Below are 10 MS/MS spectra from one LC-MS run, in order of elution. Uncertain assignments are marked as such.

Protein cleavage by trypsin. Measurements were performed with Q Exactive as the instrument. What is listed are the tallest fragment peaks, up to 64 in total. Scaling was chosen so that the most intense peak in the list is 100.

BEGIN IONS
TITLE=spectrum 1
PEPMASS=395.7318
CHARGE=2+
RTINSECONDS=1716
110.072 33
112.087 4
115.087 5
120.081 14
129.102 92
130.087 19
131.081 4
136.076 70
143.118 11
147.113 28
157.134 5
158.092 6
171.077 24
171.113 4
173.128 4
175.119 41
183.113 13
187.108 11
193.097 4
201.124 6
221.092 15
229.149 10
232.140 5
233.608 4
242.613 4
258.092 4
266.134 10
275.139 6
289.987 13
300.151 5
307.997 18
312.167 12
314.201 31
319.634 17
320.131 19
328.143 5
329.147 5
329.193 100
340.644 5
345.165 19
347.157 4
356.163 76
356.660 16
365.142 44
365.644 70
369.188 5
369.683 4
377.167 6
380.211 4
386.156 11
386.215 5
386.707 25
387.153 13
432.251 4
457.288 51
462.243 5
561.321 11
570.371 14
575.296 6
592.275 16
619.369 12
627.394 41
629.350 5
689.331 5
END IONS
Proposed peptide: YGIKPGR
P(correct): 0.95
Stretches of unproven order: none
Peak labels: 329.19 y3; 136.08 imm. Y; 457.29 y4; 627.39 y6; 175.12 y1; 314.20 y6++; 221.09 b2; 570.37 y5; 312.17 y3-NH3; 229.15 y4++; 158.09 y1-NH3; 232.14 y2; 193.10 a2; 112.09 imm. R-NH3

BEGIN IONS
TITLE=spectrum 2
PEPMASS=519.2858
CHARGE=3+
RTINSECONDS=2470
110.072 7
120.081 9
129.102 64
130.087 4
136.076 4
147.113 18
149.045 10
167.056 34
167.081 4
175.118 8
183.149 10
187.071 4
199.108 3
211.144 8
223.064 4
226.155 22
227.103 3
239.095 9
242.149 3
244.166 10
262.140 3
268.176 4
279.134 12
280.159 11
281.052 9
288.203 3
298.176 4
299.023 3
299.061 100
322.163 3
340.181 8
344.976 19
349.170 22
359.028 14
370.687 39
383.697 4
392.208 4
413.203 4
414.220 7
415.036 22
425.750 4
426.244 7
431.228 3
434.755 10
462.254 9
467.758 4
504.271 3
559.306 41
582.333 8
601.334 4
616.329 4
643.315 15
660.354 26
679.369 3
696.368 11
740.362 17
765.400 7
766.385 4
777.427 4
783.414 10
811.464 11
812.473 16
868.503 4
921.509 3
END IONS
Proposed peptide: no reliable match

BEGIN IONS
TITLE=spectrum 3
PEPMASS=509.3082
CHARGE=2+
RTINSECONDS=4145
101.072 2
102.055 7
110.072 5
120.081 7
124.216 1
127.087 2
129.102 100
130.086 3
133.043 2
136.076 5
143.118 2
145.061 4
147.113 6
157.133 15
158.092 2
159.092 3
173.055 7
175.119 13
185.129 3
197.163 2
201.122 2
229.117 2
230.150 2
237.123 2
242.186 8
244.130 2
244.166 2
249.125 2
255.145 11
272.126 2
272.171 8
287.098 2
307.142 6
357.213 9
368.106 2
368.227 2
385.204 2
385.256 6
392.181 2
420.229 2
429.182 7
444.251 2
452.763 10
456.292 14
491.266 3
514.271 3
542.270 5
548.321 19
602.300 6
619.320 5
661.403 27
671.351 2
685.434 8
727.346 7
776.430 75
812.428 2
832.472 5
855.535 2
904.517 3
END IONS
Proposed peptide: LKDIYIPR
P(correct): 0.98
Stretches of unproven order: none
Peak labels: 776.43 y6; 661.40 y5; 548.32 y4; 175.12 y1; 255.15 y2-NH3; 452.76 y7++; 357.21 b3; 272.17 y2; 242.19 b2; 385.26 y3; 136.08 imm. Y; 904.52 y7; 392.18 int(DIY); 201.12 int(DI-CO); 229.12 int(DI); 444.25 y7-NH3++; 244.13 int(KD); 158.09 y1-NH3; 368.23 y3-NH3

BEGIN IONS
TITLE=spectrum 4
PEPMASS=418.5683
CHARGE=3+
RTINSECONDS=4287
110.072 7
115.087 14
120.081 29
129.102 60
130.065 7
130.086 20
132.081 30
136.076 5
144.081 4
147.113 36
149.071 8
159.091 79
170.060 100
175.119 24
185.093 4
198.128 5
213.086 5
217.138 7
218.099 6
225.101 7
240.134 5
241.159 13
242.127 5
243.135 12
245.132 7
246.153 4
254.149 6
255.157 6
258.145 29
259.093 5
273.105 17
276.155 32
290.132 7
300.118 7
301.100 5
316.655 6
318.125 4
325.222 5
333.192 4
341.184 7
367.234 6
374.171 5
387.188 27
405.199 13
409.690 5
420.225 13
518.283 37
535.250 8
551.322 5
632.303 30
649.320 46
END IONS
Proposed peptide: VKPSPLPDSWK
P(correct): 0.50
Other candidates: VKPSPIPDSWK - 0.50
Peak labels under the best match: 159.09 imm. W; 129.10 y1-H2O; 147.11 y1; 632.30 y5; 130.09 y1-NH3; 420.23 y3; 535.25 y4; 300.12 int(PDS); 255.16 b5++; 316.66 y5++; 325.22 b3; 333.19 y2; 246.15 b5-H2O++

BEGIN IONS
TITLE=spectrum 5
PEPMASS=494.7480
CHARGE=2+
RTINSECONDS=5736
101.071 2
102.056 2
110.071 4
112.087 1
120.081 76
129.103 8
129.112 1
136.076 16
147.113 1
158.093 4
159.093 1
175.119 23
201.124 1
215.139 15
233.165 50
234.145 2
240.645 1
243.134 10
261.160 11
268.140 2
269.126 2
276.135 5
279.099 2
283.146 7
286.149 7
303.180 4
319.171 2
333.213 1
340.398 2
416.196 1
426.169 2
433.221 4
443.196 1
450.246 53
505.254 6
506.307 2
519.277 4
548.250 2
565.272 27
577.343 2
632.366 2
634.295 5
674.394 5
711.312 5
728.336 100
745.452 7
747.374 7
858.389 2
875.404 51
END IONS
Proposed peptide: IFYDFQR
P(correct): 0.95
Stretches of unproven order: none
Peak labels: 728.34 y5; 120.08 imm. F; 450.25 y3; 875.40 y6; 233.17 a2; 565.27 y4; 175.12 y1; 136.08 imm. Y; 261.16 b2; 286.15 y2-NH3; 711.31 y5-NH3; 276.14 int(FQ); 303.18 y2; 158.09 y1-NH3; 433.22 y3-NH3; 426.17 int(FYD); 548.25 y4-NH3; 279.10 int(YD); 101.07 imm. Q; 112.09 imm. R-NH3; 129.11 imm. R

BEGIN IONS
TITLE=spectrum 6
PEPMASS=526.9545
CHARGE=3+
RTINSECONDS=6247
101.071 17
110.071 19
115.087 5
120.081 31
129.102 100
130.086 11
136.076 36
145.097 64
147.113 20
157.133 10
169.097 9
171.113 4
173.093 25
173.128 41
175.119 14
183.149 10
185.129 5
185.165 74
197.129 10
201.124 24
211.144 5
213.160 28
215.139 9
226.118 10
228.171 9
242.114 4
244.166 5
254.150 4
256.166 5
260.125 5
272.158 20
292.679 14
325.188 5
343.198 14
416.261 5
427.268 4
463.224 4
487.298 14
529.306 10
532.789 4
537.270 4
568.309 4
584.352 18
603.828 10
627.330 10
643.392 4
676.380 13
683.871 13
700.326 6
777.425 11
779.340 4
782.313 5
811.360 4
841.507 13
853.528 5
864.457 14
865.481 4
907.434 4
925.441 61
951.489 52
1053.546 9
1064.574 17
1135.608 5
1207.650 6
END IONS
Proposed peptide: KVDTAKDGSEFLIR
P(correct): 0.70
Peak labels: 120.08 imm. F; 1064.57 y9; 343.20 b3; 175.12 y1; 228.17 b2; 1135.61 y10; 325.19 b3-H2O; 211.14 b2-NH3; 568.31 y10++; 532.79 y9++

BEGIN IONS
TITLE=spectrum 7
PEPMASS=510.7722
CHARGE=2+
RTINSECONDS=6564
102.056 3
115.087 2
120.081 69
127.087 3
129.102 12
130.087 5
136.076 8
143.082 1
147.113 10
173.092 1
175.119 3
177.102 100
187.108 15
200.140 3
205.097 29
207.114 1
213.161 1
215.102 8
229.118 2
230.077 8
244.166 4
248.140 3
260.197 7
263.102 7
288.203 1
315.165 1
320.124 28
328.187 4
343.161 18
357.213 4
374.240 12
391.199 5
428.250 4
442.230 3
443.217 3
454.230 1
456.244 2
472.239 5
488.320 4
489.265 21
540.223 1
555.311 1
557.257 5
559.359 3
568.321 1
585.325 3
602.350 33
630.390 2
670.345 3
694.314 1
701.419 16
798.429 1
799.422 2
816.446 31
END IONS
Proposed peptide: GFDVIDNIK
P(correct): 0.99
Stretches of unproven order: G1-F2
Peak labels: 177.10 a2; 120.08 imm. F; 602.35 y5; 816.45 y7; 205.10 b2; 320.12 b3; 489.27 y4; 343.16 int(IDN); 701.42 y6; 187.11 int(DV-CO); 374.24 y3; 129.10 y1-H2O; 147.11 y1; 215.10 int(DV); 230.08 int(DN); 260.20 y2; 263.10 int(FD); 472.24 y4-NH3; 130.09 y1-NH3; 328.19 int(DVI); 357.21 y3-NH3; 442.23 int(VIDN); 585.33 y5-NH3; 456.24 int(IDNI); 229.12 int(ID); 799.42 y7-NH3; 213.16 int(VI); 798.43 y7-H2O

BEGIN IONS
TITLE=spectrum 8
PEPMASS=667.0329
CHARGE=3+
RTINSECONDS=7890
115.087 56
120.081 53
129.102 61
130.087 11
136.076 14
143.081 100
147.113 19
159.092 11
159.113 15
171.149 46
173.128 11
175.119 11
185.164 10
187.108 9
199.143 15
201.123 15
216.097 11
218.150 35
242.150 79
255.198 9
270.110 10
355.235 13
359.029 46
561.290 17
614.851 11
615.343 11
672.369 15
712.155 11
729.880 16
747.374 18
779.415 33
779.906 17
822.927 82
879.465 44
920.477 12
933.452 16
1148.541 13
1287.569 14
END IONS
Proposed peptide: unknown

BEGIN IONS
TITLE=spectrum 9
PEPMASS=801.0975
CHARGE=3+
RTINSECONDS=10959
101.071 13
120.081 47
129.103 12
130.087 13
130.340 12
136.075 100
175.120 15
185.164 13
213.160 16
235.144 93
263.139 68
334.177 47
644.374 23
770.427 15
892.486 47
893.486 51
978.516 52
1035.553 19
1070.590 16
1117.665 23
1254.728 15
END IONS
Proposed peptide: unidentified

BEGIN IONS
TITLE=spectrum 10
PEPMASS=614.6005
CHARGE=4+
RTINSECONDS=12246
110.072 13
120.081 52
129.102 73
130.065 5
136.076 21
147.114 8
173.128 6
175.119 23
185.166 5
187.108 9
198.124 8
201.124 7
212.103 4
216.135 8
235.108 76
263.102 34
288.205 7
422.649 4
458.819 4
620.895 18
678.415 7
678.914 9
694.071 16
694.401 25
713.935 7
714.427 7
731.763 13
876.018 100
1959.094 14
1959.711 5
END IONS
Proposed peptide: DFLGGSKPNLADLAVFGVLRPIR
P(correct): 0.90
Stretches of unproven order: D1-F2, G4-K7, P8-L10, L13-P21
Peak labels: 876.02 y16++; 235.11 a2; 120.08 imm. F; 263.10 b2; 694.40 y20+++ isotope; 175.12 y1; 620.90 y11++; 694.07 y20+++; 731.76 y21+++; 678.91 y12++ isotope; 216.14 int(SK); 198.12 int(SK-H2O); 288.21 y2; 713.94 y13++; 678.42 y12++; 212.10 int(PN)